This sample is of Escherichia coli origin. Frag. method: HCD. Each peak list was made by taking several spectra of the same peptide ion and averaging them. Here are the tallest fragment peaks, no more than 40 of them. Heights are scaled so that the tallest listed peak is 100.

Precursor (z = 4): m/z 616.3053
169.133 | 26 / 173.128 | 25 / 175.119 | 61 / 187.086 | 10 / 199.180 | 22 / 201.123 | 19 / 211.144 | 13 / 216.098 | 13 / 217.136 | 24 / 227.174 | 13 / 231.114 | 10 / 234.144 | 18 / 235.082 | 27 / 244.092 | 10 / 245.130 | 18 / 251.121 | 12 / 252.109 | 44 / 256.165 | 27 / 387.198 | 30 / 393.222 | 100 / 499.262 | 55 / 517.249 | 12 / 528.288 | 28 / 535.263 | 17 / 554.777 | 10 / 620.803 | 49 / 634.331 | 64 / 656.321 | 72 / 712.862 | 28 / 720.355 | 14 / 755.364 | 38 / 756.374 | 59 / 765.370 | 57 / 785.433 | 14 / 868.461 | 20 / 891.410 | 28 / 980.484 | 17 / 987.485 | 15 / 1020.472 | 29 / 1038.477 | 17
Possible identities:
1) NHPSVVMWSIANEPDTRPQGAR: 0.99
Modified residues: none
Elemental formula: C105H164N34O33S
Cleavages seen: 12 of 21
Protein's organism: Escherichia coli
Ions assigned:
169.133 | 26 unknown / 173.128 | 25 SI-CO internal / 175.119 | 61 y1 / 187.086 | 10 unknown / 199.180 | 22 unknown / 201.123 | 19 SI internal / 211.144 | 13 unknown / 216.098 | 13 NE-CO internal / 217.136 | 24 unknown / 227.174 | 13 unknown / 231.114 | 10 VM internal / 234.144 | 18 unknown / 235.082 | 27 b2-NH3 / 244.092 | 10 NE internal / 245.130 | 18 unknown / 251.121 | 12 unknown / 252.109 | 44 b2 / 256.165 | 27 unknown / 387.198 | 30 WSI internal / 393.222 | 100 y7(2+) / 499.262 | 55 y9(2+) / 517.249 | 12 b5-H2O / 528.288 | 28 y5 / 535.263 | 17 b5 / 554.777 | 10 y10-H2O(2+) / 620.803 | 49 y11(2+) / 634.331 | 64 b6 / 656.321 | 72 y12(2+) / 712.862 | 28 y13(2+) / 720.355 | 14 unknown / 755.364 | 38 unknown / 756.374 | 59 y14(2+) / 765.370 | 57 b7 / 785.433 | 14 y7 / 868.461 | 20 unknown / 891.410 | 28 unknown / 980.484 | 17 y9-NH3 / 987.485 | 15 unknown / 1020.472 | 29 b9-H2O / 1038.477 | 17 b9